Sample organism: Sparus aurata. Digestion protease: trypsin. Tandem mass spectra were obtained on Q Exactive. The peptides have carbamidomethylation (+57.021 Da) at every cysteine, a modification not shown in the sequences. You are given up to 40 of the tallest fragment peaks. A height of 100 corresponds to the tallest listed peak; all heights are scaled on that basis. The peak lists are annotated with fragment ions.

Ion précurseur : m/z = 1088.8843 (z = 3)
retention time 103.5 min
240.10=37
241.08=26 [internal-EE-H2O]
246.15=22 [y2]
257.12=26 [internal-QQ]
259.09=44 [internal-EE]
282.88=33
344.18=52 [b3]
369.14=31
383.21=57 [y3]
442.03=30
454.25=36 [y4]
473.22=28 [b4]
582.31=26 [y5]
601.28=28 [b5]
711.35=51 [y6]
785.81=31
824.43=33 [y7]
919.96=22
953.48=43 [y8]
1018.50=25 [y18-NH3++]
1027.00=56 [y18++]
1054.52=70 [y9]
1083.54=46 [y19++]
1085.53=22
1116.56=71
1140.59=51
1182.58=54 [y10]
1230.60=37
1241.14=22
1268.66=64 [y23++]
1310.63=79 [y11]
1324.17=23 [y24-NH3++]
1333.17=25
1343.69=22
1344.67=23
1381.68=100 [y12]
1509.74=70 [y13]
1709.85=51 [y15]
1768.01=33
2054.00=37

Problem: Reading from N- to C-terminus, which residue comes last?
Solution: That is arginine (R).

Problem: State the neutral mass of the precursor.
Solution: A neutral mass of 3263.631 Da follows from (m/z − 1.00728) × 3.

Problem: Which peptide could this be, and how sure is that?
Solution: TLEEQQGSLLLSQQSLQAQQTELEQAHAR (0.99)

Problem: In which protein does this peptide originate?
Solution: Thyroid hormone receptor interactor 11 (TRIP11, A0A671X5V3), residues 902 to 930.